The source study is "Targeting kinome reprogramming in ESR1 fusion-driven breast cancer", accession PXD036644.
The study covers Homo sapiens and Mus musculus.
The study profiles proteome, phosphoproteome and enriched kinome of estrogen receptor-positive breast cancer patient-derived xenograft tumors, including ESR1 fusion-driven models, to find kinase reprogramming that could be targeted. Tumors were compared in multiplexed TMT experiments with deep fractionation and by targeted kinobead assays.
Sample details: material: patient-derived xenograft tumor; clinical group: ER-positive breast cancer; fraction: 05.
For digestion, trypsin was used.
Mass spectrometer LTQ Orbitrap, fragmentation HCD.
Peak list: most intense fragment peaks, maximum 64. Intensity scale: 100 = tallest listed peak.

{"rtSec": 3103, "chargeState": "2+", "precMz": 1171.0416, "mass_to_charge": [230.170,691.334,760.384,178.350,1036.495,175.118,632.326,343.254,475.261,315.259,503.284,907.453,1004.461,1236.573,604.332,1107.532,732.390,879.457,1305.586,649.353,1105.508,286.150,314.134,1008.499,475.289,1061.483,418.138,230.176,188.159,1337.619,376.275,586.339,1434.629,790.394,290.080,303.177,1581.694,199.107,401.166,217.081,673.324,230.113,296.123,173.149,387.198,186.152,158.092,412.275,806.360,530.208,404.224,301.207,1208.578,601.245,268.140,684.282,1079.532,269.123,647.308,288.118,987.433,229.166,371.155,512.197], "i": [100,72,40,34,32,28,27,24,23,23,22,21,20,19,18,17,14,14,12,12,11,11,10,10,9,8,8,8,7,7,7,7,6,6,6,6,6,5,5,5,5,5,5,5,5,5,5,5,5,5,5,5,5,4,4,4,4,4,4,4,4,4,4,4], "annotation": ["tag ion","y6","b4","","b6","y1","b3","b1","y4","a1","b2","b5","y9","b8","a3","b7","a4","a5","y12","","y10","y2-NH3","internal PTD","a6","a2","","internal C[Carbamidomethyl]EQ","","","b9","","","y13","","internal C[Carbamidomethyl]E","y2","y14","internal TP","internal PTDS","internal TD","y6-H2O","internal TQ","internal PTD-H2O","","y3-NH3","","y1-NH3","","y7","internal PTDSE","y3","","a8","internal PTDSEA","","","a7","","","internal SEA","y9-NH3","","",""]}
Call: [TMT6plex]-IC[Carbamidomethyl]EQFEAETPTDSEATQR [high, 99%]
PTMs: a TMT 6/10/11-plex tag on the N-terminus and carbamidomethylation on C2
Formula: C94[13C]4H154N25[15N]O38S
Precursor error: -2.4 ppm
Share of listed intensity explained: 84%
Taxon: Mus musculus
Neutral mass: 2340.069 Da
Residues whose order the peaks leave open: P10-T11, S13-E14